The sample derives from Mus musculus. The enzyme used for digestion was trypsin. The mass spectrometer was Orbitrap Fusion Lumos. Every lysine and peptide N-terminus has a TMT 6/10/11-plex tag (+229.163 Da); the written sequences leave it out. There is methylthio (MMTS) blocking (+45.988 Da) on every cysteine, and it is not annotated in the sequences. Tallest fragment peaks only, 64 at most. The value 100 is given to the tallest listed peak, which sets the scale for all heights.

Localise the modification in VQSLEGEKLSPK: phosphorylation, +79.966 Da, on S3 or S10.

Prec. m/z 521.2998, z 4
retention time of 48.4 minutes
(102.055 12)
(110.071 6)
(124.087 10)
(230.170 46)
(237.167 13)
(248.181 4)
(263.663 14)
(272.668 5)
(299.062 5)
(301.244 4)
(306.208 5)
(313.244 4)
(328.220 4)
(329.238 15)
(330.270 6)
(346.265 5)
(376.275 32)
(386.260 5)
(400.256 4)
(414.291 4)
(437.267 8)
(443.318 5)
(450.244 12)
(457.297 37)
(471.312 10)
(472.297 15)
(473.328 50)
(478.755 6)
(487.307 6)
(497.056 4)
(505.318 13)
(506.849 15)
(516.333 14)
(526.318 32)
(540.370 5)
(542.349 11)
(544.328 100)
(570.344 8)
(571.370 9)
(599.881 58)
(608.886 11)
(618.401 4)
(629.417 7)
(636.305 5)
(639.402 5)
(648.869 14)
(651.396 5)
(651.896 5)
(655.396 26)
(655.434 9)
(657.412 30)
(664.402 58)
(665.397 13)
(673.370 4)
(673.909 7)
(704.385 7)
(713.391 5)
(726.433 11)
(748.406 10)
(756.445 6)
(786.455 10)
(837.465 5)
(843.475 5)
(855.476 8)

The modification is on S10: VQSLEGEKLS[Phospho]PK. Ion evidence (b3 at 544.328, y7(2+) at 648.869 and b4 at 657.412) fits S10, not S3.

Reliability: 99%
Marked peaks: 376.275 -> y1, 473.328 -> y2, 237.167 -> y2(2+), 648.869 -> y7(2+), 713.391 -> y8(2+), 329.238 -> b1, 457.297 -> b2, 544.328 -> b3, 657.412 -> b4, 786.455 -> b5, 843.475 -> b6, 665.397 -> b8(2+), 542.349 -> y3-H3PO4, 655.434 -> y4-H3PO4, 328.220 -> y4-H3PO4(2+), 506.849 -> y5-H3PO4(2+), 571.370 -> y6-H3PO4(2+), 599.881 -> y7-H3PO4(2+), 664.402 -> y8-H3PO4(2+), 704.385 -> y8-H2O(2+), 526.318 -> b3-H2O, 639.402 -> b4-H2O, 756.445 -> b10-H3PO4(2+), 301.244 -> a1, 516.333 -> a3, 629.417 -> a4, 487.307 -> int(EK), 673.370 -> int(EGEK), 102.055 -> imm. E, 230.170 -> tag ion